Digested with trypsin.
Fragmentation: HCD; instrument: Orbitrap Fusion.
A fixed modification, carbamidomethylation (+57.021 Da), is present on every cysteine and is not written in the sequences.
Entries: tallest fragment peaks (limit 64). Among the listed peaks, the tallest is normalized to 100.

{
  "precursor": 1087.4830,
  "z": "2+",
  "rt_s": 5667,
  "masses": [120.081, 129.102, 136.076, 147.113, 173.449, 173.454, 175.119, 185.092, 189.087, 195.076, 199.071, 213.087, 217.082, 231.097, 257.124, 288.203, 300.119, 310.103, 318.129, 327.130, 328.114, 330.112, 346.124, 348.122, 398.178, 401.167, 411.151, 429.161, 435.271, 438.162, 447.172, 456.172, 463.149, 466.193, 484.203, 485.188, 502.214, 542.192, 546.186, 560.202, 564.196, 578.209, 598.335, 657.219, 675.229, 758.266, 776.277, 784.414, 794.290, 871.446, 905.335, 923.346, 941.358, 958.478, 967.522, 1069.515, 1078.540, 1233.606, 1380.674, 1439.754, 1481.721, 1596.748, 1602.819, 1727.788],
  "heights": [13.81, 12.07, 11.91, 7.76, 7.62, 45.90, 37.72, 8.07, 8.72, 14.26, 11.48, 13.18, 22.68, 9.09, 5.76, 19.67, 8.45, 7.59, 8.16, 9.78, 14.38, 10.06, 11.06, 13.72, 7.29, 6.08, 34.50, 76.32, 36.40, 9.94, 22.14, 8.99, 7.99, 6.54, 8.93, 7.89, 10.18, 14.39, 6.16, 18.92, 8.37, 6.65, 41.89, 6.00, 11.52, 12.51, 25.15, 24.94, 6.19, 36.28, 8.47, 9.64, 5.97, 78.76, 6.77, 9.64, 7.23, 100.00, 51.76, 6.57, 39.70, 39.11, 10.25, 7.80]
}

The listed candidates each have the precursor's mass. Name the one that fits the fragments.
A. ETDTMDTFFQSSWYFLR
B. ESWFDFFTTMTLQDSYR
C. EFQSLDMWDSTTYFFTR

ETDTMDTFFQSSWYFLR, candidate A. Totals of matched b and y ions: 18 for A, 2 for B and 1 for C.

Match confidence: secure, 99%
Assigned peaks: y1 at 175.119; y2 at 288.203; y3 at 435.271; y4 at 598.335; y5 at 784.414; y6 at 871.446; y7 at 958.478; y9 at 1233.606; y10 at 1380.674; y11 at 1481.721; y12 at 1596.748; y13 at 1727.788; b2 at 231.097; b3 at 346.124; b4 at 447.172; b5 at 578.209; b7 at 794.290; b8 at 941.358; y8-17 at 1069.515; b2-18 at 213.087; b3-18 at 328.114; b4-18 at 429.161; b5-18 at 560.202; b6-18 at 675.229; b7-18 at 776.277; b8-18 at 923.346; a3 at 318.129; internal TD-28 at 189.087; internal TD-18 at 199.071; internal TD at 217.082; internal DTM-18 at 330.112; internal DTM at 348.122; internal DTMD at 463.149; Imm-F at 120.081; Imm-Y at 136.076